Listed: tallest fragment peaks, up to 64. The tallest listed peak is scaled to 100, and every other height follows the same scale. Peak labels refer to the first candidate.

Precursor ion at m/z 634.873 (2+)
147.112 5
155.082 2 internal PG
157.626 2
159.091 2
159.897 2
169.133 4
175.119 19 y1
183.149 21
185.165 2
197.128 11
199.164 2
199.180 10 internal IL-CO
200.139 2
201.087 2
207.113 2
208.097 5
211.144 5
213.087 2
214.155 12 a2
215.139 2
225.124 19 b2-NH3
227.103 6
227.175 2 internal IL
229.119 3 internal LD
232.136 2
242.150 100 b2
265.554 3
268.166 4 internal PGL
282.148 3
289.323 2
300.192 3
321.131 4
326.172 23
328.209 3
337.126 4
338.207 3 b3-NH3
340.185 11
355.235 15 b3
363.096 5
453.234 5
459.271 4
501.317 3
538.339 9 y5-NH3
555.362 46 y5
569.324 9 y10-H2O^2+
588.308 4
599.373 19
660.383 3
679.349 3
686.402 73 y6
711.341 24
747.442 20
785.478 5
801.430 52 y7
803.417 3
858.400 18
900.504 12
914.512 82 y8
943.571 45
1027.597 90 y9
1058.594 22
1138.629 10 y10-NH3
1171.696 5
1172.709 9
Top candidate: IQILDMPGLIR (confidence 99%)
PTMs: none
Calculated monoisotopic mass: 1267.7322 Da
Intensity explained: 62%
Bond coverage: 6 of 10
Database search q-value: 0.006
Measured neutral mass: 1267.731 Da
Stretches of unproven order: I1-Q2, P7-I10

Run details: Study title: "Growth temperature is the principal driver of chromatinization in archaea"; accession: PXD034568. Conditions of this sample: organism: Methanomassiliicoccus luminyensis; strain: DSM 25720; material: cells; extract: whole cell extract; time: 10 days growth. Protein digestion was performed with trypsin. Note that the data were acquired on Q Exactive with HCD fragmentation.